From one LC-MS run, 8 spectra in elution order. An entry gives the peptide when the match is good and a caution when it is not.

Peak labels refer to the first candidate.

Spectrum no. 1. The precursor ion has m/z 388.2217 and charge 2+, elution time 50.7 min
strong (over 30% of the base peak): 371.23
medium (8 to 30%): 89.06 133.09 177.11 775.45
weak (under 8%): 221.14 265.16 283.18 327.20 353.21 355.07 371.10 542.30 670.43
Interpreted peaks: b3 at 371.23, b5 at 542.30, p at 775.45
Best match: RLTGNSK, toss-up, 60%
Observed mass: 774.429 Da

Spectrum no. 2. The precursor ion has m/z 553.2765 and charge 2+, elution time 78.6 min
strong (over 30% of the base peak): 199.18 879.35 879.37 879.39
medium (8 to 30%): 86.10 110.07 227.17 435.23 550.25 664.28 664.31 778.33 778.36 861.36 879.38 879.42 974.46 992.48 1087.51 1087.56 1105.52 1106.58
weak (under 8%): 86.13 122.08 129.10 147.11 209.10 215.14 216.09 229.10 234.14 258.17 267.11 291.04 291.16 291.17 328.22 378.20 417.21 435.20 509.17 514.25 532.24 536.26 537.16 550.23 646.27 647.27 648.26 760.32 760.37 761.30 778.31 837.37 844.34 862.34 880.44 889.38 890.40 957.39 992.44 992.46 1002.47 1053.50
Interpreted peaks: y1 at 147.11, y2 at 234.14, y3 at 291.17, y4 at 378.20, y5 at 435.23, y6 at 550.25, y7 at 664.28, y8 at 778.33, y9 at 879.38, y10 at 992.46, b2 at 227.17, b3 at 328.22, y1-H2O at 129.10, y5-H2O at 417.21, y6-H2O at 532.24, y6-NH3++ at 267.11, y7-H2O at 646.27, y7-NH3 at 647.27, y8-H2O at 760.32, y8-NH3 at 761.30, y9-H2O at 861.36, y9-NH3 at 862.34, y10-H2O at 974.46, a2 at 199.18, y7-NH3 13C at 648.26
Best match: LLTNNDGSGSK, very likely, 95% / LLTNDNGSGSK, long shot, 5%
Modifications: none
Share of listed intensity explained: 37%
Cleavages seen: 10 of 10
Observed mass: 1104.538 Da
Residues the ladder does not order: none

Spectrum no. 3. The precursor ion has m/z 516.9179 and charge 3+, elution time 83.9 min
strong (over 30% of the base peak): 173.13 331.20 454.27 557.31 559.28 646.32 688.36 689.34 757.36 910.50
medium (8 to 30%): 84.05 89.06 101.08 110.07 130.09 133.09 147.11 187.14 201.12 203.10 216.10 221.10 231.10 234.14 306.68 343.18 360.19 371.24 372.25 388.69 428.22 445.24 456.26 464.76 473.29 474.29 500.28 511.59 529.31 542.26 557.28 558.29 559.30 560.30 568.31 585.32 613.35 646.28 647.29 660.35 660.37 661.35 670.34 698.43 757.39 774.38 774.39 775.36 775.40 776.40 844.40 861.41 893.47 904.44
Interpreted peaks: y1 at 147.11, y2 at 234.14, y3 at 331.20, y4 at 445.24, y5 at 559.28, y6 at 646.32, y7 at 774.38, y8 at 861.41, b3 at 371.24, b4 at 500.28, b5 at 557.31, b6 at 688.36, b7 at 775.36, y1-NH3 at 130.09, y4-NH3 at 428.22, y5-NH3 at 542.26, y8-NH3 at 844.40, b6-H2O at 670.34, b7-H2O at 757.36, a2 at 187.14, a5 at 529.31, a6 at 660.35, int SQ at 216.10, int REG at 343.18
Best match: TLREGMSQSNNPSK, near certain, 99%
Modifications: none
Share of listed intensity explained: 47%
Cleavages seen: 11 of 13
Observed mass: 1547.732 Da
Residues the ladder does not order: T1-R3

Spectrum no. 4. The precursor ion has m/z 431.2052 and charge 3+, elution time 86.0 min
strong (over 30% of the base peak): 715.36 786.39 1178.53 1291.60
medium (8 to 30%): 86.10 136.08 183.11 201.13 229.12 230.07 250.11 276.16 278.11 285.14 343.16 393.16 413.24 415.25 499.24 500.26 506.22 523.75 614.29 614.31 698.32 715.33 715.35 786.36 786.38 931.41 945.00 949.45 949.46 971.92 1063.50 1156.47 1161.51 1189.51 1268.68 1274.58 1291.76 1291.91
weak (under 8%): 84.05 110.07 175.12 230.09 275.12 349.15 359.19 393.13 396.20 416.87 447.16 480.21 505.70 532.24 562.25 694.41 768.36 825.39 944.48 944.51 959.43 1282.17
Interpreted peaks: y1 at 175.12, y2 at 276.16, y3 at 413.24, y4 at 500.26, y5 at 614.31, y6 at 715.35, y7 at 786.39, y8 at 949.45, y9 at 1063.50, y9++ at 532.24, y10 at 1178.53, b2 at 229.12, b3 at 343.16, b4 at 506.22, y3-NH3 at 396.20, y6-NH3 at 698.32, y7-H2O at 768.36, y8-H2O at 931.41, y9-NH3++ at 523.75, y10-NH3 at 1161.51, a1 at 86.10, a2 at 201.13, p at 1291.60, int DN at 230.07, int NY at 278.11, int NYA at 349.15, immonium H at 110.07, immonium Y at 136.08
Best match: LDNYATNSHTR, near certain, 99%
Modifications: none
Share of listed intensity explained: 55%
Cleavages seen: 10 of 10
Observed mass: 1290.594 Da
Residues the ladder does not order: none

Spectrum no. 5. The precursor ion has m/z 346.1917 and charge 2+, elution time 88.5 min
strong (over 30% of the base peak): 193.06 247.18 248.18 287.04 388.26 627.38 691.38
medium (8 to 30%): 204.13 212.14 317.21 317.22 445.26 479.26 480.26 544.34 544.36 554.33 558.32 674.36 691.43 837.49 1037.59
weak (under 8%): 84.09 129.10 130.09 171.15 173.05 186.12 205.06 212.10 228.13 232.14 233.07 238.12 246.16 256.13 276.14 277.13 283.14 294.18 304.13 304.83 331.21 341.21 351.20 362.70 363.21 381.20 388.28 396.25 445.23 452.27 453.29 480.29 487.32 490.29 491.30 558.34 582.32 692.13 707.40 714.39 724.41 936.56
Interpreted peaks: y2 at 204.13, y3 at 317.22, y4 at 388.26, y5 at 487.32, y6 at 544.34, b2 at 205.06, b3 at 304.13, y1-H2O at 129.10, y1-NH3 at 130.09, y2-H2O at 186.12, a3 at 276.14, p at 691.38
Best match: M(ox)GVALGK, near certain, 99%
Modifications: oxidation on M1
Share of listed intensity explained: 28%
Cleavages seen: 5 of 6
Observed mass: 690.369 Da
Residues the ladder does not order: G6-K7

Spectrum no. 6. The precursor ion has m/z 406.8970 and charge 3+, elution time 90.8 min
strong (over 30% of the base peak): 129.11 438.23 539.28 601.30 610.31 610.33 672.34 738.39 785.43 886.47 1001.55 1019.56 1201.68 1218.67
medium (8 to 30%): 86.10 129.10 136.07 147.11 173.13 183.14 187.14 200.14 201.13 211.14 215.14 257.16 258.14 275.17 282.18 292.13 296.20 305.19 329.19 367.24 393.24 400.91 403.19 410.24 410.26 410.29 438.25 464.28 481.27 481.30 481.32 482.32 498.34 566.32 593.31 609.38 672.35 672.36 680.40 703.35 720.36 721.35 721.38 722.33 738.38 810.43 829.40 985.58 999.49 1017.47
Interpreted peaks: y1 at 147.11, y2 at 275.17, y3 at 438.23, y4 at 539.28, y5 at 610.33, y6 at 738.38, y9 at 1019.56, b2 at 200.14, b4 at 410.26, b5 at 481.30, b6 at 609.38, b6++ at 305.19, b7 at 680.40, y2-H2O at 257.16, y2-NH3 at 258.14, y5-NH3 at 593.31, y6-H2O at 720.36, y6-NH3 at 721.35, y9-H2O at 1001.55, b4-NH3 at 393.24, b5-NH3 at 464.28, p-H2O+++ at 400.91, p at 1218.67, int PLA at 282.18, int PLAQ at 410.24, int PLAQA at 481.27, immonium Y at 136.07, y6-H2O 13C at 721.38
Best match: AKPLAQATYQK, near certain, 99%
Modifications: none
Share of listed intensity explained: 43%
Cleavages seen: 8 of 10
Observed mass: 1217.669 Da
Residues the ladder does not order: A1-K2, P3-L4

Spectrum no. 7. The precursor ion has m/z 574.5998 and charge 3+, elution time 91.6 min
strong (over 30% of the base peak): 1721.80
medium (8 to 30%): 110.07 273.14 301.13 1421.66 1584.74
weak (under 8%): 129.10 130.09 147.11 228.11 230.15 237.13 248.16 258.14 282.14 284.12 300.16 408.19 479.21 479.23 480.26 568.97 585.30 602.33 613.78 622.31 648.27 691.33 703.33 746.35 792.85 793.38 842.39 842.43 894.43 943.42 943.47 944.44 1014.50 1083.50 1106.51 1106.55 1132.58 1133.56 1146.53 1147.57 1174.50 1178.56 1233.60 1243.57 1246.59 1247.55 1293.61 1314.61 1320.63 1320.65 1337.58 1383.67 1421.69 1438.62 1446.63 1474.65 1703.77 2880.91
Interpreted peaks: y1 at 147.11, y2 at 248.16, y3 at 408.19, y4 at 479.23, y11 at 1233.60, y12 at 1320.63, y13 at 1421.66, y14 at 1584.74, y14++ at 792.85, b2 at 301.13, b7 at 746.35, b11 at 1243.57, b12 at 1314.61, b13 at 1474.65, y1-H2O at 129.10, y1-NH3 at 130.09, y2-H2O at 230.15, b11-NH3++ at 613.78, a2 at 273.14, a13 at 1446.63, p at 1721.80, int PDA at 284.12, immonium H at 110.07
Best match: HYTSTGVREPDAC(cam)TK, near certain, 99%
Modifications: carbamidomethylation on C13
Share of listed intensity explained: 70%
Cleavages seen: 9 of 14
Observed mass: 1720.778 Da
Residues the ladder does not order: T5-V7, R8-D11

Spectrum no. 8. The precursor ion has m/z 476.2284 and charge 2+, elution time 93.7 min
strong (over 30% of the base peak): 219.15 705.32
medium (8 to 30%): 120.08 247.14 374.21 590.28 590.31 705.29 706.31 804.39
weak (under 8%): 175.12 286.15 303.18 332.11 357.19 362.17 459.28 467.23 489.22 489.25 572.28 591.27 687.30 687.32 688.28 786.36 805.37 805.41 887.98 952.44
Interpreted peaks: y1 at 175.12, y2 at 303.18, y3 at 374.21, y4 at 489.25, y5 at 590.28, y6 at 705.32, y7 at 804.39, b2 at 247.14, b3 at 362.17, y2-NH3 at 286.15, y3-NH3 at 357.19, y5-H2O at 572.28, y6-H2O at 687.30, y6-NH3 at 688.28, y7-H2O at 786.36, a2 at 219.15, p-H2O++ at 467.23, int DTD at 332.11, immonium F at 120.08
Best match: FVDTDAQR, near certain, 99%
Modifications: none
Share of listed intensity explained: 78%
Cleavages seen: 7 of 7
Observed mass: 950.442 Da
Residues the ladder does not order: none

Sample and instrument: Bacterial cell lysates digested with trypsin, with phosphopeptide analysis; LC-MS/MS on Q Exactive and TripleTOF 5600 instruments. The sample: organism: Helicobacter pylori. Protease for the digest: trypsin.